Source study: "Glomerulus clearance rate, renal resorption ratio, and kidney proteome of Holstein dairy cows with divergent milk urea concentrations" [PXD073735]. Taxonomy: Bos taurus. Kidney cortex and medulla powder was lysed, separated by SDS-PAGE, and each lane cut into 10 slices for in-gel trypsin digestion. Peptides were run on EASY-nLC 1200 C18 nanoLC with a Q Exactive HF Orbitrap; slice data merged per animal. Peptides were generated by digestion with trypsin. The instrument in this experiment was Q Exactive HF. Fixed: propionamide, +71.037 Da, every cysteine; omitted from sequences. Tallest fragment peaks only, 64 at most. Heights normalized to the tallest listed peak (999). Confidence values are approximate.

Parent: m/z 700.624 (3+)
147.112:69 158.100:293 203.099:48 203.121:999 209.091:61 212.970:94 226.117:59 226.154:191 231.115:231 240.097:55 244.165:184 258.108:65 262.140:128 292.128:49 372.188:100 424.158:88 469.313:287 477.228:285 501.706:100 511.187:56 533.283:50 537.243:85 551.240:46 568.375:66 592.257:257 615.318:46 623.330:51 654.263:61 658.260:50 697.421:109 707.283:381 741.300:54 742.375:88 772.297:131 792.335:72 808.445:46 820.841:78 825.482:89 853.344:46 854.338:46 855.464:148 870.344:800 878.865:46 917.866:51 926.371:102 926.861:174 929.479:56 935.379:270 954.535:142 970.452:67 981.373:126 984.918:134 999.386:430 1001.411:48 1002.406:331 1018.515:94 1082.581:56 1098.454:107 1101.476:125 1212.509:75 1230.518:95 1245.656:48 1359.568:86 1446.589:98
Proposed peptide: MVNN[Deamidated]GHSFNVEYDDSQDK
Conf.: 80%
Not ruled out: MVN[Deamidated]NGHSFNVEYDDSQDK (confidence 15%)
The doubt is over which residue is modified.
Organism: Bos taurus
Annotation (best match): [(147.112, "y1"), (262.140, "y2"), (477.228, "y4"), (592.257, "y5"), (707.283, "y6"), (870.344, "y7"), (999.386, "y8"), (1098.454, "y9"), (1212.509, "y10"), (1359.568, "y11"), (1446.589, "y12"), (792.335, "y13++"), (820.841, "y14++"), (935.379, "y16++"), (984.918, "y17++"), (231.115, "b2"), (654.263, "b6"), (741.300, "b7"), (1002.406, "b9"), (501.706, "b9++"), (1101.476, "b10"), (551.240, "b10++"), (1230.518, "b11"), (372.188, "y3-H2O"), (981.373, "y8-H2O"), (926.371, "y16-H2O++"), (926.861, "y16-NH3++"), (203.121, "a2"), (424.158, "NN[Deamidated]GH internal")]